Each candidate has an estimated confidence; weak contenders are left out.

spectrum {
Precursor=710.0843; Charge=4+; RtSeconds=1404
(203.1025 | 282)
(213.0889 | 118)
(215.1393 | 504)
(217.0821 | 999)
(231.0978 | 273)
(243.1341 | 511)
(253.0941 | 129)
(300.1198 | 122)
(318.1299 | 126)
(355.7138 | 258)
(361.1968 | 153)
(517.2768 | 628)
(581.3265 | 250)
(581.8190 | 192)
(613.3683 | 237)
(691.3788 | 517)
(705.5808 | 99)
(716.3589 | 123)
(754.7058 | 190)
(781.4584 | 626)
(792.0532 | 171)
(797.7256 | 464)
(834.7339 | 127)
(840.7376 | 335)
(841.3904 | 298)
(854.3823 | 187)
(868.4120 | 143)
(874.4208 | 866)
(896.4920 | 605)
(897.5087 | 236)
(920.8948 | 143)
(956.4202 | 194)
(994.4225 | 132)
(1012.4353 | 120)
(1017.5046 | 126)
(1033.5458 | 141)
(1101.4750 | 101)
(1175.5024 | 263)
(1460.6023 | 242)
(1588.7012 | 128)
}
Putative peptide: SETEEDLDLERDEDKHDAPPVIER
ID confidence: very strong, 99%
Not ruled out: none in contention
Monoisotopic mass: 2836.2999 Da
Cleavages seen: 12 of 23
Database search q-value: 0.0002
Measured neutral mass: 2836.308 Da
Residues the ladder does not order: S1-E2, D8-D14, P20-R24
Fragment assignments: 613.3683 y5, 355.7138 y6(2+), 781.4584 y7, 896.4920 y8, 1033.5458 y9, 517.2768 y9(2+), 581.3265 y10(2+), 1017.5046 y17(2+), 716.3589 y18(3+), 754.7058 y19(3+), 797.7256 y20(3+), 840.7376 y21(3+), 874.4208 y22(3+), 217.0821 b2, 318.1299 b3, 300.1198 b3-H2O, 705.5808 parent-H2O(4+), 203.1025 int(ET-CO), 213.0889 int(ET-H2O), 215.1393 int(LE-CO), 231.0978 int(ET), 243.1341 int(LE), 253.0941 int(HD)

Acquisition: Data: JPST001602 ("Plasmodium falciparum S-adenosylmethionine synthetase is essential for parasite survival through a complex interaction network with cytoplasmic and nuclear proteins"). Sample details: organism: Plasmodium falciparum; strain: NF54; extract: streptavidin pull-down of biotinylated proteins; method: nanoLC-MS/MS Orbitrap Exploris 480 DDA positive mode. Digestion enzyme: trypsin. Which fragmentation method? HCD.